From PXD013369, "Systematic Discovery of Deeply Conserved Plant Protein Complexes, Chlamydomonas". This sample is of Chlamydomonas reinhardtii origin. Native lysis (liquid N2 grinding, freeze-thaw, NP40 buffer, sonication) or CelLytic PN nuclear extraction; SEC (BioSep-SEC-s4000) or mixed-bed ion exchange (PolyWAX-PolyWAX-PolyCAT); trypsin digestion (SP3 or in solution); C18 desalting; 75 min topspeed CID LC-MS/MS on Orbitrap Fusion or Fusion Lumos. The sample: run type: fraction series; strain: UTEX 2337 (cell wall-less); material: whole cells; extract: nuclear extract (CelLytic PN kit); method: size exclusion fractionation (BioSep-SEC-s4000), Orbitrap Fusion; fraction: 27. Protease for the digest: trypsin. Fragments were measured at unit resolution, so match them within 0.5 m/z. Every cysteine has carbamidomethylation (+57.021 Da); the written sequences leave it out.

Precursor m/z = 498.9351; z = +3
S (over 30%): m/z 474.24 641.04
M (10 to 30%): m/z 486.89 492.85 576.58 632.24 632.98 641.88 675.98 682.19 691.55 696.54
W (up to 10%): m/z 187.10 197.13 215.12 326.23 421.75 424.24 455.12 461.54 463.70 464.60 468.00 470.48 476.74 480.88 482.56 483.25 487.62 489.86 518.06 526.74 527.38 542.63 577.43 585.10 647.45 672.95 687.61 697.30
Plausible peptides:
  LTEVINQTHTNPK (99%)
Mods: none; Calculated monoisotopic mass: 1493.7838 Da; Share of listed intensity explained: 42%; Bond coverage: 5 of 12; Protein: Glycerol-3-phosphate dehydrogenase [NAD(+)] (CHLRE_10g421700v5, A0A2K3D977); Residues: 370-382; Organism: Chlamydomonas reinhardtii; Precursor neutral mass: 1493.783 Da; Stretches of unproven order: N6-K13
Peak annotations: y11²⁺ 641.04, y10²⁺ 576.58, y12²⁺ 691.55, b2 215.12, y9²⁺ 526.74, y8²⁺ 470.48, a2 187.10, b3-H2O 326.23, b2-H2O 197.13